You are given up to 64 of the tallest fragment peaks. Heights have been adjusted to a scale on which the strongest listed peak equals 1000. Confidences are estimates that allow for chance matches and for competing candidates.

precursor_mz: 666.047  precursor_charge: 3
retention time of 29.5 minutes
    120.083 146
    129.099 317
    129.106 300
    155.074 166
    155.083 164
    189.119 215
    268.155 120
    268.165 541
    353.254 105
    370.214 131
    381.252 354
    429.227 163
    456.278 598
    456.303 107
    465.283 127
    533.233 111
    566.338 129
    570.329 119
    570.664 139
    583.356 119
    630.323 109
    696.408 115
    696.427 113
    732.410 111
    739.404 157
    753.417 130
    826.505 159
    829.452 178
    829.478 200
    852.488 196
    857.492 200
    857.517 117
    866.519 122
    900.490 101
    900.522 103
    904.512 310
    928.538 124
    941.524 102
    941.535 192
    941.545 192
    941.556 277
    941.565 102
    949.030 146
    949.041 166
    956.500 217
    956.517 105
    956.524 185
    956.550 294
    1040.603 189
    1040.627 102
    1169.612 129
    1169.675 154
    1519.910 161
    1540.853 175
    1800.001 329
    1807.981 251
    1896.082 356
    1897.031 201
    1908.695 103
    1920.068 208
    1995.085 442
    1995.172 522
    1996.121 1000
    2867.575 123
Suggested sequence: VPSGKIM(ox)QVVDEKLPGLLG (fairly confident, 90%)
PTMs: oxidation on M7 | Explained intensity: 43% | Cleavages seen: 8 of 18 | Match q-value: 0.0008 | Protein match: Acid ceramidase (ASAH1, Q13510) | Taxon: Homo sapiens | Observed mass: 1995.119 Da | Residues the ladder does not order: S3-Q8, E12-L14, P15-L17, L18-G19
Peak labels:
    120.083 146 = ?
    129.099 317 = ?
    129.106 300 = ?
    155.074 166 = ?
    155.083 164 = ?
    189.119 215 = y2
    268.155 120 = ?
    268.165 541 = internal LPG
    353.254 105 = ?
    370.214 131 = internal PSGK
    381.252 354 = internal LPGL
    429.227 163 = b8^2
    456.278 598 = y5
    456.303 107 = ?
    465.283 127 = ?
    533.233 111 = ?
    566.338 129 = ?
    570.329 119 = y11^2
    570.664 139 = ?
    583.356 119 = ?
    630.323 109 = internal PSGKIM(ox)
    696.408 115 = ?
    696.427 113 = ?
    732.410 111 = ?
    739.404 157 = ?
    753.417 130 = ?
    826.505 159 = y8
    829.452 178 = ?
    829.478 200 = ?
    852.488 196 = ?
    857.492 200 = ?
    857.517 117 = ?
    866.519 122 = ?
    900.490 101 = y17^2
    900.522 103 = ?
    904.512 310 = b17^2
    928.538 124 = a9
    941.524 102 = ?
    941.535 192 = y9
    941.545 192 = ?
    941.556 277 = ?
    941.565 102 = ?
    949.030 146 = y18^2
    949.041 166 = ?
    956.500 217 = ?
    956.517 105 = ?
    956.524 185 = b9
    956.550 294 = ?
    1040.603 189 = y10
    1040.627 102 = ?
    1169.612 129 = ?
    1169.675 154 = ?
    1519.910 161 = ?
    1540.853 175 = b14
    1800.001 329 = y17
    1807.981 251 = b17
    1896.082 356 = ?
    1897.031 201 = y18
    1908.695 103 = ?
    1920.068 208 = ?
    1995.085 442 = ?
    1995.172 522 = ?
    1996.121 1000 = parent
    2867.575 123 = ?

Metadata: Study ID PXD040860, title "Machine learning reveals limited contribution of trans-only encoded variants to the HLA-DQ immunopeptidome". The specimen is from Homo sapiens. There was no protease digestion in this experiment. Instrument used: TripleTOF 5600.